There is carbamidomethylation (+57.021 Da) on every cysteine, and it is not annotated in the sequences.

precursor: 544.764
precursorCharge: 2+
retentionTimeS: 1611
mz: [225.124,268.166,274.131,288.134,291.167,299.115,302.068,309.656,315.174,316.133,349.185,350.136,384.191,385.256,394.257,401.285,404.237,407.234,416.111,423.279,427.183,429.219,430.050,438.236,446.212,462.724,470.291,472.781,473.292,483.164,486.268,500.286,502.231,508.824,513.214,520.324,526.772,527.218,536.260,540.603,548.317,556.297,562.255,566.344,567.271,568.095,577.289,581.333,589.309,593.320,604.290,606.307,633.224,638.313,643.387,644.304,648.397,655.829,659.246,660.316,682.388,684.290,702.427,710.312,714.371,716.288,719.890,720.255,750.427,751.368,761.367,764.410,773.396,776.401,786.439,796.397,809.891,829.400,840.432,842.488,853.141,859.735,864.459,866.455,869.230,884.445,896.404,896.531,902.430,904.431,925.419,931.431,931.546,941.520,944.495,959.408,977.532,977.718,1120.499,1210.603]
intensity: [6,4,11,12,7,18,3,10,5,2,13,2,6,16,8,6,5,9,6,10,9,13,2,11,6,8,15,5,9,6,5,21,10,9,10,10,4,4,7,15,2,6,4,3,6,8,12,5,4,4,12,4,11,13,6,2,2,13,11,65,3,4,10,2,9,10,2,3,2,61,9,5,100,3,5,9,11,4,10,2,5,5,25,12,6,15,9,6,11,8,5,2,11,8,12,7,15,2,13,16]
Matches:
1) WELCDIPR (prob. 99%)
PTMs: only the fixed ones
Chemical formula: C48H73N13O14S
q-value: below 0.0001
Taxon: Homo sapiens
Precursor neutral mass: 1087.513 Da
Order not shown by the fragments: I6-R8
Peak identities: 288.134 [a2]; 316.133 [b2]; 385.256 [y3]; 429.219 [b3]; 500.286 [y4]; 502.231 [int(LCDI)]; 536.260 [precursor-NH3++]; 660.316 [y5]; 773.396 [y6]; 884.445 [y7-H2O]; 896.404 [b7-H2O]; 902.430 [y7]

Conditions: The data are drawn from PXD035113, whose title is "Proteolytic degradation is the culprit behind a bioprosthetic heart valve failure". In terms of species, the sample is from Homo sapiens. Protein cleavage by trypsin. Recorded on maXis.